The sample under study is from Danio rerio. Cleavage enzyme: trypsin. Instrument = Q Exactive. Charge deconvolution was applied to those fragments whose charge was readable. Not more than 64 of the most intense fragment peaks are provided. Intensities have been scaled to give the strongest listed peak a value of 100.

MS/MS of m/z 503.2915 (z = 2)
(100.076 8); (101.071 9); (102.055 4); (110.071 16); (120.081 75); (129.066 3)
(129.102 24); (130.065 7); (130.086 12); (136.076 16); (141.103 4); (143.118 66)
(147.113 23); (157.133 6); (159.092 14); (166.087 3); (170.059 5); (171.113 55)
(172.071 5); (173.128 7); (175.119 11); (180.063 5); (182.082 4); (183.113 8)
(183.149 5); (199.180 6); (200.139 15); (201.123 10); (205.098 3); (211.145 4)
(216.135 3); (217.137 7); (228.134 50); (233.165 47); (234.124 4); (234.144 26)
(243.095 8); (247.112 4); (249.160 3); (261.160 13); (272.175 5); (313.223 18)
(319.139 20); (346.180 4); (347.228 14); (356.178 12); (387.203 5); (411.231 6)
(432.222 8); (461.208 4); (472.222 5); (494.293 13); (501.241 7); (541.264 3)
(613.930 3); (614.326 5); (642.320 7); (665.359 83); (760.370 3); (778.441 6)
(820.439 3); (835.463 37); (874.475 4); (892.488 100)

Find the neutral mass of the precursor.
1004.568 Da, from (m/z − 1.00728) × 2.

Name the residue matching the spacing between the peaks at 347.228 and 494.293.
Gap: 147.065 | Match: phenylalanine (F) | Residue mass: 147.068

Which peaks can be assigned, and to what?
y(1)	147.113
y(2)	234.144
y(3)	347.228
y(4)	494.293
y(6)	665.359
y(7)	778.441
y(8)	835.463
y(9)	892.488
b(2)	171.113
b(3)	228.134
y(1)-H2O	129.102
y(1)-NH3	130.086
y(2)-H2O	216.135
y(9)-H2O	874.475
b(7)-NH3	642.320
a(2)	143.118
a(3)	200.139
internal-GN	172.071
internal-LS-CO	173.128
internal-LS-H2O	183.113
internal-LS	201.123
internal-FL-CO	233.165
internal-FL	261.160
internal-GNF	319.139
internal-IGNF	432.222
immonium F	120.081

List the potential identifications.
* LGGIGNFLSK, probability 0.99